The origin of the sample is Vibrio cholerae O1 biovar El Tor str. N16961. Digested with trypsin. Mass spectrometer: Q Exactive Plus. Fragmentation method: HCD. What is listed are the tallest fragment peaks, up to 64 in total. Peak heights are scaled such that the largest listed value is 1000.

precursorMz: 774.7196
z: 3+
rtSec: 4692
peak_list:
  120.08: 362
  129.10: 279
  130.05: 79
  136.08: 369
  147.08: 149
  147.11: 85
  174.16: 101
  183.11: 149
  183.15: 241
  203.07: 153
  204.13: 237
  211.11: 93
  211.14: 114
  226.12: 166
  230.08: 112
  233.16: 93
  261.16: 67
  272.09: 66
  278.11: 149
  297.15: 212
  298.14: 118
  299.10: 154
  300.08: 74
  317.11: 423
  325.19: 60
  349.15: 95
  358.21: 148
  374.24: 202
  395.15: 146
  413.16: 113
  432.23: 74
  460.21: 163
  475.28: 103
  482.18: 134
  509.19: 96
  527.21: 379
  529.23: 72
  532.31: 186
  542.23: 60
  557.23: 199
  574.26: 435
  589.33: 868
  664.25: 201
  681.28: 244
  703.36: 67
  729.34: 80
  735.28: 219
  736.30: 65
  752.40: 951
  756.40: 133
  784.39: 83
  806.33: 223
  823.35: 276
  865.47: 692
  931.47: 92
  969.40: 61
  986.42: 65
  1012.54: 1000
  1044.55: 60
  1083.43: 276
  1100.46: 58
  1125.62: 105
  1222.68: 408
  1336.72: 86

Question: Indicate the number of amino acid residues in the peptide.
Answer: Peptide length = 23 residues.

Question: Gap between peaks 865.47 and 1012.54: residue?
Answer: The match is phenylalanine (F): gap 147.07, residue mass 147.07.

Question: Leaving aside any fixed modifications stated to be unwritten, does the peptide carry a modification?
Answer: Yes. What should be reported: cyclisation to pyroglutamate on the N-terminus.

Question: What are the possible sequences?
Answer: [Gln->pyro-Glu]-QVSDNPGAAYNPLFLYGGTGLGK
Probability correct: 99%

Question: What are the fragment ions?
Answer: 120.08 -> imm(F), 129.10 -> y1-H2O, 136.08 -> imm(Y), 147.11 -> y1, 183.11 -> a2, 183.15 -> int. PL-CO, 203.07 -> int. SD, 204.13 -> y2, 211.11 -> b2, 211.14 -> int. PL, 226.12 -> int. PGA, 230.08 -> int. DN, 233.16 -> int. LF-CO, 261.16 -> int. LF, 278.11 -> int. YN, 297.15 -> int. PGAA, 298.14 -> b3, 299.10 -> int. SDN-H2O, 317.11 -> int. SDN, 325.19 -> int. NPL, 349.15 -> int. AYN, 358.21 -> int. PLF, 374.24 -> y4, 395.15 -> b4-H2O, 413.16 -> b4, 460.21 -> int. PGAAY, 475.28 -> y5, 509.19 -> b5-H2O, 527.21 -> b5, 532.31 -> y6, 574.26 -> int. PGAAYN, 589.33 -> y7, 664.25 -> b7-NH3, 681.28 -> b7, 735.28 -> b8-NH3, 806.33 -> b9-NH3, 823.35 -> b9, 865.47 -> y9, 986.42 -> b10, 1012.54 -> y10, 1083.43 -> b11-NH3, 1100.46 -> b11, 1125.62 -> y11, 1222.68 -> y12, 1336.72 -> y13